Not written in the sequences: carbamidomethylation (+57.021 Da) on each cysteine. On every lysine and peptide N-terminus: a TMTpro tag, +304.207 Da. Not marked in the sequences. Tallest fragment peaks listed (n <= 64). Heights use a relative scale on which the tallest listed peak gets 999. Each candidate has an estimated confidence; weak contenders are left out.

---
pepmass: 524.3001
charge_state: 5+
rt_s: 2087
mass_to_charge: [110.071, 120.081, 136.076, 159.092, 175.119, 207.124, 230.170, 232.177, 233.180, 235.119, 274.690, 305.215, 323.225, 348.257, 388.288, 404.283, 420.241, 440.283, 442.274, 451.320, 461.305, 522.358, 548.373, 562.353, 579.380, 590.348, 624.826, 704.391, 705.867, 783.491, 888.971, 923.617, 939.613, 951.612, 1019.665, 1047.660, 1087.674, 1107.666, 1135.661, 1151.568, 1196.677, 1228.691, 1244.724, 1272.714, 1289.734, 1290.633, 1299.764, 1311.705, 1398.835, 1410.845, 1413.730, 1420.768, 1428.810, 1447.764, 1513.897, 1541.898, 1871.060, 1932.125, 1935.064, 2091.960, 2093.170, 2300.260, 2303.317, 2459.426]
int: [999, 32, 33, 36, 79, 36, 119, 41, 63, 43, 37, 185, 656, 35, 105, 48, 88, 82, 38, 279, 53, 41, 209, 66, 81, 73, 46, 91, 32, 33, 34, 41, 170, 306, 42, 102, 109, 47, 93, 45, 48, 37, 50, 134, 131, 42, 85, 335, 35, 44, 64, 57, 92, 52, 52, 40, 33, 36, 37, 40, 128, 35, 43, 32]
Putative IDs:
* DVKPHNVM(+15.99)IDHQQK | 0.90
PTMs: oxidation on M8
Calculated mass: 2616.4628 Da
Matched intensity: 34%
Protein's organism: Rattus norvegicus
Ions assigned:
110.071 immonium H
305.215 intact tag
420.241 b(1)
451.320 y(1)
562.353 y(2)-NH3
579.380 y(2)
923.617 a(3)
951.612 b(3)
1299.764 b(6)
1398.835 b(7)

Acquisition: The sample was taken from Rattus norvegicus. Experimental condition: material: hippocampus; time: aged (70 weeks old at start); tmt mix: ethanol gavage and water gavage rats; fraction: 6. The proteins had been digested by trypsin. The instrument used was Q Exactive HF.